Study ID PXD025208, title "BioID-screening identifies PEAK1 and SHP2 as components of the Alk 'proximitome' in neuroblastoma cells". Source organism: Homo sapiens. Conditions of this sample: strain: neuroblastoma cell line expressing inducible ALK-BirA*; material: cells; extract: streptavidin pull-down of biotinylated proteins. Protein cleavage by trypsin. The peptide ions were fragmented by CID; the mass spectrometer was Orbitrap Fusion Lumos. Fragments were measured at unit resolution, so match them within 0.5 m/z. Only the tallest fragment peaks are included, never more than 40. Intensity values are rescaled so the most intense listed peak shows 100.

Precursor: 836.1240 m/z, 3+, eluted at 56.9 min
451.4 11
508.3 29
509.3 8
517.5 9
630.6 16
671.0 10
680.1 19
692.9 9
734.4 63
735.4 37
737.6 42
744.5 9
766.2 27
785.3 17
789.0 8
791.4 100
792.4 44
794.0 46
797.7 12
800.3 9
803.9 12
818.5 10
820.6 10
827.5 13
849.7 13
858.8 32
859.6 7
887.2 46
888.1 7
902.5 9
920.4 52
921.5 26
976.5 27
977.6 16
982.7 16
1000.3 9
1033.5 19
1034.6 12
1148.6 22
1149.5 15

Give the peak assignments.
451.4: y1; 508.3: y2; 509.3: y2 M+1; 517.5: b7(2+) or y7(2+); 630.6: b9(2+); 671.0: b10-18(2+); 692.9: y14(3+); 734.4: y4; 735.4: y4 M+1; 737.6: y11(2+) or b11(2+); 766.2: y12(2+); 791.4: y5; 792.4: y5 M+1; 794.0: b12(2+); 858.8: b13(2+); 887.2: b14(2+); 902.5: y6-18; 920.4: y6; 921.5: y6 M+1; 976.5: b6; 977.6: b6 M+1; 1000.3: b16(2+); 1033.5: y7 or b7; 1148.6: y8; 1149.5: y8 M+1

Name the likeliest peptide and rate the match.
VESDLK[TMTpro]GPEVDIEGPEGK[TMTpro]
Estimated confidence: 0.99
Could also be: none close

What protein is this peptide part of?
Neuroblast differentiation-associated protein AHNAK (AHNAK, Q09666), residues 4484 to 4501.